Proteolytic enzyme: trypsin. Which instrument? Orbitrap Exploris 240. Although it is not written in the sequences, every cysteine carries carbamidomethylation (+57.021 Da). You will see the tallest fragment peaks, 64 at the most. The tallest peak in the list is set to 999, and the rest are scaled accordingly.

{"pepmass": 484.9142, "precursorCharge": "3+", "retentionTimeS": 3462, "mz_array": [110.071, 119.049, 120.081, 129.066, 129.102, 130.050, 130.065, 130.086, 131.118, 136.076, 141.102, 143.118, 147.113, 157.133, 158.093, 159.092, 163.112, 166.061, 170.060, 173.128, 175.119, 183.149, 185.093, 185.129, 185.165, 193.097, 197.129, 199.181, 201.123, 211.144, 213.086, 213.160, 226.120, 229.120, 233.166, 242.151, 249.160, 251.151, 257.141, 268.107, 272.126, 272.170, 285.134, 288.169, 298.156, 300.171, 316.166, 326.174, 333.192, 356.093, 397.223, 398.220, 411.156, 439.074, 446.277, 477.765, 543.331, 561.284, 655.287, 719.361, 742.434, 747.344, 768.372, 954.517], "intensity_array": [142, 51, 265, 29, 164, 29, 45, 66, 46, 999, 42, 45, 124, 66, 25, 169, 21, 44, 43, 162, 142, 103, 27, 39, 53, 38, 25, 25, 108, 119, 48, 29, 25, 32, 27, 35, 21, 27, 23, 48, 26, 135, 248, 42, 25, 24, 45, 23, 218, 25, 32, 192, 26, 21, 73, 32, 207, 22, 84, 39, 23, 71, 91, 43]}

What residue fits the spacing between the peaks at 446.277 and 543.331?
gap=97.054; residue=proline (P); residue mass=97.053

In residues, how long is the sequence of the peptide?
Residue count: 11.

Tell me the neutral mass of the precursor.
The neutral mass is 1451.721 Da, from (m/z − 1.00728) × 3.

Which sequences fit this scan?
FHLYEGYPLWK
Reliability: 99%

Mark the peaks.
imm(H)	110.07
imm(F)	120.08
y1-18	129.10
y1-17	130.09
imm(Y)	136.08
y1	147.11
imm(W)	159.09
internal-PL-28	183.15
internal-PL	211.14
internal-HL	251.15
a2	257.14
y4^2+	272.17
b2	285.13
internal-LW	300.17
y2-17	316.17
y2	333.19
internal-PLW	397.22
b3	398.22
y3	446.28
y4	543.33
b4	561.28
b6	747.34

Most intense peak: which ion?
The identity of the m/z 136.076 peak is imm(Y): the immonium ion of tyrosine.

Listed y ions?
y1, y2, y3 and y4.